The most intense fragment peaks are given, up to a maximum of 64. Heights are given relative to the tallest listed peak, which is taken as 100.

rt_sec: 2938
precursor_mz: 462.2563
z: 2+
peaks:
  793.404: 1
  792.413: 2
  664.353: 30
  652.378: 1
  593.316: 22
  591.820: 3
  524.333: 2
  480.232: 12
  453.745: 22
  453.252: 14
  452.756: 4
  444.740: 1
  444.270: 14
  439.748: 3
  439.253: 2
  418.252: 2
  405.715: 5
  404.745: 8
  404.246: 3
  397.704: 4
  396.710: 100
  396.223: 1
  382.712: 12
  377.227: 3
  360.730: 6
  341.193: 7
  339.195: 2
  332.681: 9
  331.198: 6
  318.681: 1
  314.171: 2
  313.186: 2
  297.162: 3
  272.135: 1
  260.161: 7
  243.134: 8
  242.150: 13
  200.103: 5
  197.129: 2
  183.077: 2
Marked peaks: 200.103: int. AQ | 242.150: y2-H2O | 243.134: y2-NH3 | 260.161: y2 | 272.135: b2 | 297.162: b5²⁺ | 313.186: y3-H2O | 314.171: y3-NH3 | 331.198: y3 | 332.681: b6²⁺ | 396.710: b7²⁺ | 404.745: y7²⁺ | 453.252: precursor-H2O²⁺ | 453.745: precursor-NH3²⁺ | 480.232: b4 | 593.316: b5 | 652.378: y6 | 664.353: b6 | 792.413: b7
Ranking:
#1 DRAHIAQL	0.99
Modifications: none | Chemical formula: C39H66N14O12 | Theoretical neutral mass: 922.4985 Da | Cleavages seen: 6 of 7 | Neutral mass: 922.498 Da

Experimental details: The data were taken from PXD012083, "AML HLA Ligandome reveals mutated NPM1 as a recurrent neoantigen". Sample organism: Homo sapiens. The study profiles HLA class I and class II (HLA-DR) ligandomes of primary acute myeloid leukemia tumor samples and two AML cell lines to look for endogenous neoantigens from recurrent shared mutations such as NPM1. Thirteen patient PBMC samples were each measured three times with complementary acquisition methods on an Orbitrap Elite, and the cell lines were measured on a Fusion Lumos. The sample: material: peripheral blood mononuclear cells; clinical group: acute myeloid leukemia; extract: HLA-bound peptides (immunoprecipitation). Was there a digestion step? No, the peptides were measured without protease treatment. Frag. method: CID.